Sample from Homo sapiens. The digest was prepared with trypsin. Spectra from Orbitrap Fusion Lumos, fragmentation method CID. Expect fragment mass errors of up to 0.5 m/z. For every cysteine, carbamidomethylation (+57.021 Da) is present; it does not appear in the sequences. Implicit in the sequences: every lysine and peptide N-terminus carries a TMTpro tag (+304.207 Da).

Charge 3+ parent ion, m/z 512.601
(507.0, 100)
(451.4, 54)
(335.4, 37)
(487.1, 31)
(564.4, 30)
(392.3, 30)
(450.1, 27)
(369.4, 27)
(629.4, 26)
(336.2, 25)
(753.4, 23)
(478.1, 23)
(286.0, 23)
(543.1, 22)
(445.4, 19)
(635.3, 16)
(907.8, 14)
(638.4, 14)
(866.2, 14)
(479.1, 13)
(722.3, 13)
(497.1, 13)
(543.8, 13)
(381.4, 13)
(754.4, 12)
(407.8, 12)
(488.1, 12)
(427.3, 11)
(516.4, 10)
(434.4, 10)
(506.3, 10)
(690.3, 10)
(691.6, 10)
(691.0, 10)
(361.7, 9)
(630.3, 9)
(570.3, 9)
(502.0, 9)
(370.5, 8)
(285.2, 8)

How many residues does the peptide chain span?
It has 12 residues.

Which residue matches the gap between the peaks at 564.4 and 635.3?
The residue matching the gap of 70.9 is alanine (A), residue mass 71.0.

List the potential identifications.
GSDASGQLFHGR
Est. probability: 0.99

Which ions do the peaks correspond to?
369.4,y3
370.5,y3 M+1
381.4,b6-H2O 2+
407.8,y7 2+
451.4,y8 2+
487.1,y9 2+
502.0,b8-H2O 2+
507.0,parent-H2O 3+
516.4,y4
564.4,b3
629.4,y5
630.3,y5 M+1
635.3,b4
722.3,b5

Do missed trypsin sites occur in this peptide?
There are none.

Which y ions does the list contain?
y3, y4, y5, y7, y8 and y9.

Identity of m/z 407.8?
m/z 407.8 is assigned as y7 2+, that is, the last 7 residues (GQLFHGR), charge 2+.